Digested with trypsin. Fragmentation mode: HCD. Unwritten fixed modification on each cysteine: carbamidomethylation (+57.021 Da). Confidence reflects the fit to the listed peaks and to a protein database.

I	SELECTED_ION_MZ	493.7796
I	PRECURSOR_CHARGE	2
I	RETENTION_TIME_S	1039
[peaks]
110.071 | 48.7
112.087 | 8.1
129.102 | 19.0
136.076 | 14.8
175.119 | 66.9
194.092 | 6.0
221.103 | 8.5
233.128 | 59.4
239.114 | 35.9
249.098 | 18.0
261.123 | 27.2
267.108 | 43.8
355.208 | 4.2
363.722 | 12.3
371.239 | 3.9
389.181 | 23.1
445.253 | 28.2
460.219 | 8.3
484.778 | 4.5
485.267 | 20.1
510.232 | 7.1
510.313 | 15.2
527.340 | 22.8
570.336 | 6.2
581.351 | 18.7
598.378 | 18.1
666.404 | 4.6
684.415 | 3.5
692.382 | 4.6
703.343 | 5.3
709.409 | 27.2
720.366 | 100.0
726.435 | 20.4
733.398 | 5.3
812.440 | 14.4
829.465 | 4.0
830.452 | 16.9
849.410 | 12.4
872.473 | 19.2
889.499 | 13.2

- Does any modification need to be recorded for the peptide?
  No, none to report.

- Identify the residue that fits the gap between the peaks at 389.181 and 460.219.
  Spacing 71.038 -> alanine (A), residue mass 71.037.

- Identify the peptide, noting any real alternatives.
  PYQAPVRR, probability 99%

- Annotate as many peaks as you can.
  175.119 (y1) | 233.128 (a2) | 445.253 (y7++) | 261.123 (b2) | 709.409 (y6-NH3) | 389.181 (b3) | 527.340 (y4) | 726.435 (y6) | 485.267 (precursor-NH3++) | 872.473 (y7-NH3) | 581.351 (y5-NH3) | 598.378 (y5) | 510.313 (y4-NH3) | 136.076 (imm Y) | 812.440 (b7) | 889.499 (y7) | 363.722 (y6++) | 460.219 (b4) | 112.087 (imm R-NH3) | 484.778 (precursor-H2O++) | 355.208 (y6-NH3++)

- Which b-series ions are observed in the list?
  b2, b3, b4 and b7.

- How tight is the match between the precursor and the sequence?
  The expected m/z is 493.7802, making the error -1.1 ppm.